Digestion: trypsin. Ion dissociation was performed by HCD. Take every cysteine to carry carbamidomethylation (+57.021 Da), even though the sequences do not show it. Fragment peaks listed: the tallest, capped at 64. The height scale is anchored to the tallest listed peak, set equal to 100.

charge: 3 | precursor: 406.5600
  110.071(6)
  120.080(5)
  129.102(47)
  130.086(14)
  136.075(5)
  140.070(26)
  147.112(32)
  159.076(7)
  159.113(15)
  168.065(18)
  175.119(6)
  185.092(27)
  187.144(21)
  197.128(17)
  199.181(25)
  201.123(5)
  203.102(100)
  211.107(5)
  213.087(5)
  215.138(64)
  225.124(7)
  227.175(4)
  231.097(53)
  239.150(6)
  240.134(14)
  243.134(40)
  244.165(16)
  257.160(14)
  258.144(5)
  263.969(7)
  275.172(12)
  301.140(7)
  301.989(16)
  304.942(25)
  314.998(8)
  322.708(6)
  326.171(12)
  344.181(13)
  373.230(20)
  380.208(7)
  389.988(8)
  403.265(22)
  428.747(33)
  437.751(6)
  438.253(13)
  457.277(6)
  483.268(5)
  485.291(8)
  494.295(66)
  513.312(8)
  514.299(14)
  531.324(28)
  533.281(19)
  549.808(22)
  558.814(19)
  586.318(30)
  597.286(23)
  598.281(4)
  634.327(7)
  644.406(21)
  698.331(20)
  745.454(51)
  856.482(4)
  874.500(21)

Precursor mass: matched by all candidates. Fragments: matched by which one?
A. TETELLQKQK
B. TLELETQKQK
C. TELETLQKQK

Which one? C, TELETLQKQK.

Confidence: highly likely, 90%
Peak identities:
147.112  y1
275.172  y2
403.265  y3
531.324  y4
644.406  y5
322.708  y5^2
745.454  y6
373.230  y6^2
874.500  y7
437.751  y7^2
494.295  y8^2
558.814  y9^2
231.097  b2
344.181  b3
129.102  y1-H2O
130.086  y1-NH3
257.160  y2-H2O
258.144  y2-NH3
513.312  y4-H2O
514.299  y4-NH3
856.482  y7-H2O
428.747  y7-H2O^2
485.291  y8-H2O^2
549.808  y9-H2O^2
213.087  b2-H2O
326.171  b3-H2O
203.102  a2
187.144  int(TL-CO)
197.128  int(TL-H2O)
215.138  int(TL)
225.124  int(EL-H2O)
243.134  int(EL)